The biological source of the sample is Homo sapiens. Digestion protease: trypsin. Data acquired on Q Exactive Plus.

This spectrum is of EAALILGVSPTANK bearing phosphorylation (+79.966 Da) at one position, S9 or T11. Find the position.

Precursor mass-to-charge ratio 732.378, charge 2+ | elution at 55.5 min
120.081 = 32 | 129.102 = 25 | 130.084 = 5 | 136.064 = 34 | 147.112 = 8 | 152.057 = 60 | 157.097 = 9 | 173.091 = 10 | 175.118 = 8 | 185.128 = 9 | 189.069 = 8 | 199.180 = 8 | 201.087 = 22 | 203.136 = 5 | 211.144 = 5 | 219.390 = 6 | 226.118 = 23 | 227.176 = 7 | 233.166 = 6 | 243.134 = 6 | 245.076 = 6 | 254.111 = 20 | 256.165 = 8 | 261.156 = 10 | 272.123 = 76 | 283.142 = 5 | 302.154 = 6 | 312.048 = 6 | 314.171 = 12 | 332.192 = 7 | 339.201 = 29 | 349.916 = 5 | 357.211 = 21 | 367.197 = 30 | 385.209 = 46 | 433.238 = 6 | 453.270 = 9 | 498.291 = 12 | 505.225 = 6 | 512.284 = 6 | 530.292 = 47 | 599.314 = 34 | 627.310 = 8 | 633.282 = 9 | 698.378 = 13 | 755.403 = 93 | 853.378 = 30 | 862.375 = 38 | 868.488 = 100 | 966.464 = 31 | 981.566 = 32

S9 carries the modification: EAALILGVS(ph)PTANK. The observation of y4 at 433.238 and y5 at 530.292 is consistent with S9 and inconsistent with T11.

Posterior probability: 0.99
Annotated peaks: 147.112 is y1; 261.156 is y2; 332.192 is y3; 433.238 is y4; 530.292 is y5; 853.378 is y8; 966.464 is y9; 201.087 is b2; 272.123 is b3; 385.209 is b4; 498.291 is b5; 129.102 is y1-H2O; 130.084 is y1-NH3; 512.284 is y5-H2O; 599.314 is y6-H3PO4; 698.378 is y7-H3PO4; 755.403 is y8-H3PO4; 868.488 is y9-H3PO4; 981.566 is y10-H3PO4; 254.111 is b3-H2O; 367.197 is b4-H2O; 173.091 is a2; 357.211 is a4; 157.097 is GV internal; 185.128 is AL internal; 199.180 is LI-CO internal; 227.176 is LI internal; 256.165 is AAL internal